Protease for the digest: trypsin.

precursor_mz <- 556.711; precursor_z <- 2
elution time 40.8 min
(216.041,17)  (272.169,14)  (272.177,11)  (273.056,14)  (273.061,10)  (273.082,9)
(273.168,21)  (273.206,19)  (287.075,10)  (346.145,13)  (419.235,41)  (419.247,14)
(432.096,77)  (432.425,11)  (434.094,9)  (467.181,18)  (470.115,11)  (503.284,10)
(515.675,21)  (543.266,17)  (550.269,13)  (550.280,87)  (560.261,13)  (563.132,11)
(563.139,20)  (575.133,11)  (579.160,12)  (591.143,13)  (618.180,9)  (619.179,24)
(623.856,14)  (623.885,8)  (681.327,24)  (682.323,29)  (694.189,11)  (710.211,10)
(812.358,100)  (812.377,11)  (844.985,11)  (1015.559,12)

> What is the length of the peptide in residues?
It has 8 residues.

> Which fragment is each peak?
216.041 -> imm. Y(ph), 272.169 -> y2, 273.061 -> a2, 419.235 -> y3, 432.096 -> b3, 550.280 -> y4, 563.139 -> b4, 681.327 -> y5, 694.189 -> b5, 812.358 -> y6

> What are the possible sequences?
GY[Phospho]MMMFPR
How sure: very strong

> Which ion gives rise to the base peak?
The ion y6 gives the peak at m/z 812.358; it corresponds to the last 6 residues (MMMFPR), charge 1+.

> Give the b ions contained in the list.
b3, b4 and b5.